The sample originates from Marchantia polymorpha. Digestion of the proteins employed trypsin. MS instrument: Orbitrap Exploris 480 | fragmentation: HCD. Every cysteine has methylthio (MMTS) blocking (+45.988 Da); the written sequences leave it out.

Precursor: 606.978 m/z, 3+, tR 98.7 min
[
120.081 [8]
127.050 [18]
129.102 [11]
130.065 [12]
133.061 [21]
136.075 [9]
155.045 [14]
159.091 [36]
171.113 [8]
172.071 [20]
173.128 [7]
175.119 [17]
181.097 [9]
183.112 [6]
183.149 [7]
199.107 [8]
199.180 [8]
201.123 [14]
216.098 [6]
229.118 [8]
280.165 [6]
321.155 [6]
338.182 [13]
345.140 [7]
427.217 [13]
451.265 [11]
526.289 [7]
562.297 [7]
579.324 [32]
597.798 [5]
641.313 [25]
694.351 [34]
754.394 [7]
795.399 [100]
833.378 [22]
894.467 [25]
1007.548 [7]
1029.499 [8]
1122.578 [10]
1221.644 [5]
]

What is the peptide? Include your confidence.
GNPTVEVDLVTDQLYR (confidence 0.99)

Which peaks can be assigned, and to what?
136.075 is imm. Y, 155.045 is b2-NH3, 171.113 is internal PT-CO, 172.071 is b2, 173.128 is internal TV-CO, 175.119 is y1, 181.097 is internal PT-H2O, 183.112 is internal TV-H2O, 199.107 is internal PT, 201.123 is internal TV, 229.118 is internal VE, 321.155 is y2-NH3, 338.182 is y2, 345.140 is internal TDQ, 427.217 is internal PTVE, 451.265 is y3, 526.289 is internal PTVEV, 562.297 is y4-NH3, 579.324 is y4, 641.313 is internal PTVEVD, 694.351 is y5, 795.399 is y6, 894.467 is y7, 1007.548 is y8, 1122.578 is y9, 1221.644 is y10

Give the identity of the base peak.
Peak m/z 795.399 -> y6: the last 6 residues (TDQLYR), charge 1+.

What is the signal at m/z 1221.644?
The annotation at m/z 1221.644 is y10, which stands for the last 10 residues (VDLVTDQLYR), charge 1+.

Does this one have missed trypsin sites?
There are none.